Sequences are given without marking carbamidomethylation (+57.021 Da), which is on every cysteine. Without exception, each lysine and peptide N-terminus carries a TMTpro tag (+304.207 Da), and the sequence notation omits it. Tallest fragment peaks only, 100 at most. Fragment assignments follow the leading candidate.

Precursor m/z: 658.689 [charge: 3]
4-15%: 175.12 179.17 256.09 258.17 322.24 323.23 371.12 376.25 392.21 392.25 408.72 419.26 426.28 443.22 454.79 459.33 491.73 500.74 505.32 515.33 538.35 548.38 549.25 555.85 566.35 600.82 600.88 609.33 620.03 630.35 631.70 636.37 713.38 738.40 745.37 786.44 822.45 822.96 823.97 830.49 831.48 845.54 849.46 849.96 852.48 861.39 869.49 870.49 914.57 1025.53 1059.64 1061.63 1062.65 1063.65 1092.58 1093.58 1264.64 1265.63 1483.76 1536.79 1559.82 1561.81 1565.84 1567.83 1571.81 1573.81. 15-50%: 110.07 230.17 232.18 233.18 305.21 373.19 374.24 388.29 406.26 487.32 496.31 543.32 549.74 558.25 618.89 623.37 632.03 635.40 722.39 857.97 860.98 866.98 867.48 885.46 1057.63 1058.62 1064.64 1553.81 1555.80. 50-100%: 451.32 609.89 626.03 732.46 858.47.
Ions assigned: 451.32 = y(1), 566.35 = y(2), 623.37 = y(3), 738.40 = y(4), 885.46 = y(5), 1555.80 = y(8), 419.26 = b(1), 426.28 = b(2)++, 454.79 = b(3)++, 1025.53 = y(7)-H3PO4, 496.31 = b(4)-H3PO4++, 713.38 = b(8)-H3PO4++, 626.03 = prec-H3PO4+++, 305.21 = intact tag
Best match: NKGT(ph)FDGDK (confidence 99%)
Modifications: phosphorylation on T4
Chemical formula: C65[13C]21H140N15[15N]6O28P
Cleavages seen: 8 of 8
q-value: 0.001
From protein: Pumilio homolog 1 (PUM1, Q14671)
Neutral mass: 1973.045 Da
Residues the ladder does not order: none

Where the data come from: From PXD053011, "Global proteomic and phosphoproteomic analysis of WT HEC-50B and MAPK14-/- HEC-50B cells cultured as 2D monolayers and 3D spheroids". The material is from Homo sapiens. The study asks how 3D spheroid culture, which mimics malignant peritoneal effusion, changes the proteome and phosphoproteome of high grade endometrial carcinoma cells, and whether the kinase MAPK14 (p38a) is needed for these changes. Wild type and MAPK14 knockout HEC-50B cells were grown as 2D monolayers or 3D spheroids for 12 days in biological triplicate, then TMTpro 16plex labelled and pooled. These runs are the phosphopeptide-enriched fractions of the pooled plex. Recorded for this sample: strain: HEC-50B; material: cells; time: 12 days culture; extract: phosphopeptides (Fe-NTA enrichment); mixed conditions: wild type and MAPK14 knockout, 2D monolayer and 3D spheroid; fraction: 1. Digestion enzyme: trypsin. Precursors were fragmented using HCD; instrument: Orbitrap Exploris 480.